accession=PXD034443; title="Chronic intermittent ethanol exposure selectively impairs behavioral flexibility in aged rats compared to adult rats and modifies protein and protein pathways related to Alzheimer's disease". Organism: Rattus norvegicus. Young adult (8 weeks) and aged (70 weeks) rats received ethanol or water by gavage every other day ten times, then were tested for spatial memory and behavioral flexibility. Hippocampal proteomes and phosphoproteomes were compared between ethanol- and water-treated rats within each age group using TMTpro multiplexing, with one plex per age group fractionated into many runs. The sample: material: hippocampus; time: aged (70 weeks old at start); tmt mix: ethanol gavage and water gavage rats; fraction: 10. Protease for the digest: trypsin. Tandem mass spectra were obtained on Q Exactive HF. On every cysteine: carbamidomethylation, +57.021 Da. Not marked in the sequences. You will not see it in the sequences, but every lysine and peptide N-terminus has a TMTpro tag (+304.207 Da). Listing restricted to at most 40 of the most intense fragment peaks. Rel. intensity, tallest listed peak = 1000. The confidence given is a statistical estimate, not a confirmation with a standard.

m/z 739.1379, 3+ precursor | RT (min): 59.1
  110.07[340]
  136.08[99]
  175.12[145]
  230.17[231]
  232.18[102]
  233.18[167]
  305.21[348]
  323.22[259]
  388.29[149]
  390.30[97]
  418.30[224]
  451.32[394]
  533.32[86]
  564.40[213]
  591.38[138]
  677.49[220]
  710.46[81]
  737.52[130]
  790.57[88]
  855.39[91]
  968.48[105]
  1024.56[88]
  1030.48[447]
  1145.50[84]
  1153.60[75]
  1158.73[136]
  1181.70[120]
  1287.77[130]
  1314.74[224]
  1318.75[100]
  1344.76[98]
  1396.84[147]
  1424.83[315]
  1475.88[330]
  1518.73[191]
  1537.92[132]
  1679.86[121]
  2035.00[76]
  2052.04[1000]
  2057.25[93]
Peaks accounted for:
451.32  y1
564.40  y2
677.49  y3
790.57  y4
737.52  b1
110.07  immonium H
305.21  intact tag
Call: KPIPDEHLILK
Probability: 99%
Modified residues: only the fixed ones
Chemical formula: C85[13C]21H178N18[15N]6O25
Calculated monoisotopic mass: 2214.3922 Da
Share of listed intensity explained: 23%
Protein match: Protein transport protein Sec31A (Sec31a, Q9Z2Q1)
Location: 1139-1149
Taxon: Rattus norvegicus
Observed mass: 2214.392 Da